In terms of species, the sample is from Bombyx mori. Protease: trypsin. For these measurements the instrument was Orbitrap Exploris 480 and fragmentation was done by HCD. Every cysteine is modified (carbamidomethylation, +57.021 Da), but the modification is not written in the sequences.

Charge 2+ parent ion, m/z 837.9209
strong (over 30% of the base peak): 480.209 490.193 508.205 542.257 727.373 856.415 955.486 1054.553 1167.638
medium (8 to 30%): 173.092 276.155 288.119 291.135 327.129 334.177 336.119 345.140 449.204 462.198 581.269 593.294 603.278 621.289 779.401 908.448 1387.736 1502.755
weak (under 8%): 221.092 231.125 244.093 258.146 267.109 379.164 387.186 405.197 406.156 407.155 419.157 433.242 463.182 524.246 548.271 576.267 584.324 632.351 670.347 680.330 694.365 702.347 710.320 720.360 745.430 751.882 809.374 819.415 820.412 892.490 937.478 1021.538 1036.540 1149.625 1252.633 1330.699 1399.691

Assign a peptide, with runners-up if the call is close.
TADGYIVVEGKHEEK
Certainty: 0.99
Alternative assignments: none

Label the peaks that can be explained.
y9 1054.553 | y8 955.486 | y10 1167.638 | y7 856.415 | a5 480.209 | b5 508.205 | y6 727.373 | y4 542.257 | b5-H2O 490.193 | b2 173.092 | int. DGY 336.119 | b4 345.140 | b6 621.289 | b6-H2O 603.278 | b3 288.119 | y13 1502.755 | int. GYI 334.177 | int. DGYI 449.204 | a6 593.294 | y2 276.155 | b4-H2O 327.129 | y12++ 694.365 | b7-H2O 702.347 | y11 1330.699 | y2-H2O 258.146 | y9-H2O 1036.540 | int. ADGY 407.155 | y13++ 751.882 | b7 720.360 | y3-H2O 387.186 | y3 405.197 | y10-H2O 1149.625 | int. HE 267.109 | b12-H2O 1252.633 | y5 670.347 | y10++ 584.324 | int. GYIV 433.242 | y8-H2O 937.478 | int. ADG 244.093 | b13 1399.691 | int. GY 221.092 | y4-H2O 524.246

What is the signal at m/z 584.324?
What appears at m/z 584.324 is y10++, namely the last 10 residues (IVVEGKHEEK), charge 2+.

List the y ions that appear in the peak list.
y2, y3, y4, y5, y6, y7, y8, y9, y10, y11, y12 and y13.

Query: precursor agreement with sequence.
By calculation the m/z is 837.9203, which means an error of +0.7 ppm.